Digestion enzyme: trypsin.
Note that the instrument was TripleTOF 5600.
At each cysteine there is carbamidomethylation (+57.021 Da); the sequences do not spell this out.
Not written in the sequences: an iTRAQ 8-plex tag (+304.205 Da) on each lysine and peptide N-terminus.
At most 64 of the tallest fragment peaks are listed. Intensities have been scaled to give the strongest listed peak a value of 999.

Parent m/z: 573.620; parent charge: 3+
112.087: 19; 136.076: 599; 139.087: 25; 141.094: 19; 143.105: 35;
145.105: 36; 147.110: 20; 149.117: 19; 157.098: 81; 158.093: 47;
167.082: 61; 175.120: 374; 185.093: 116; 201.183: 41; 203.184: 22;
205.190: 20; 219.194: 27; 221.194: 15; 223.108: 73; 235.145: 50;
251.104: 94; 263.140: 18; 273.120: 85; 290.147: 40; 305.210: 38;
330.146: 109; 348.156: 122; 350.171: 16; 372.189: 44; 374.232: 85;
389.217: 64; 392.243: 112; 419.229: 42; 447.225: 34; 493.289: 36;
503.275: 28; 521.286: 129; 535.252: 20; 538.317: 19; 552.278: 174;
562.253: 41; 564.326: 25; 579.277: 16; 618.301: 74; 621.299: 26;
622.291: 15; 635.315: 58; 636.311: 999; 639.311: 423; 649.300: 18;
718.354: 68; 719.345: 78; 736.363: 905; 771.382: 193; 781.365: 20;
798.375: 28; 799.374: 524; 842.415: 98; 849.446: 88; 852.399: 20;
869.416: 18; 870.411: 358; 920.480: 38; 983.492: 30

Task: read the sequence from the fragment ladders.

A precursor at m/z 573.620 with charge 3+ means a neutral mass of 1717.838 Da.

y ions: C-terminus first, starting mass water plus a proton (19.018):
y1 175.120: +156.102 = R
y2 290.147: +115.027 = D
y3 389.217: +99.070 = V
y4 552.278: +163.061 = Y
y5 639.311: +87.033 = S
y6 736.363: +97.052 = P
y7 849.446: +113.083 = L/I
y8 920.480: +71.034 = A
Going from the last y ion to the whole peptide (MH+): 798.37 = a gap, not read here

Start at 1.007 (a proton) and follow the b series from the N-terminus:
b1 392.243: +391.236 = S with the terminal +304.21
b2 521.286: +129.043 = E
b3 636.311: +115.025 = D
b4 799.374: +163.063 = Y
b5 870.411: +71.037 = A
b6 983.492: +113.081 = L/I

This spectrum was matched to SEDYALPSYVDR, which has a computed mass of 1717.847 Da. These steps cannot tell L from I.

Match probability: 99%
Ion assignments:
- immonium R-NH3, 112.087
- immonium Y, 136.076
- internal PS-CO, 157.098
- y1-NH3, 158.093
- internal PS-H2O, 167.082
- y1, 175.120
- internal PS, 185.093
- internal SY-CO, 223.108
- internal YV-CO, 235.145
- internal SY, 251.104
- internal YV, 263.140
- y2-NH3, 273.120
- y2, 290.147
- internal PSY-H2O, 330.146
- internal PSY, 348.156
- internal SYV, 350.171
- y3-NH3, 372.189
- y3, 389.217
- b1, 392.243
- internal PSYV, 447.225
- a2, 493.289
- b2-H2O, 503.275
- b2, 521.286
- y4-NH3, 535.252
- y4, 552.278
- internal PSYVD, 562.253
- b3-H2O, 618.301
- y5-H2O, 621.299
- y5-NH3, 622.291
- b3, 636.311
- y5, 639.311
- y6-H2O, 718.354
- y6-NH3, 719.345
- y6, 736.363
- a4, 771.382
- b4-H2O, 781.365
- b4, 799.374
- a5, 842.415
- y7, 849.446
- b5-H2O, 852.399
- b5, 870.411
- y8, 920.480
- b6, 983.492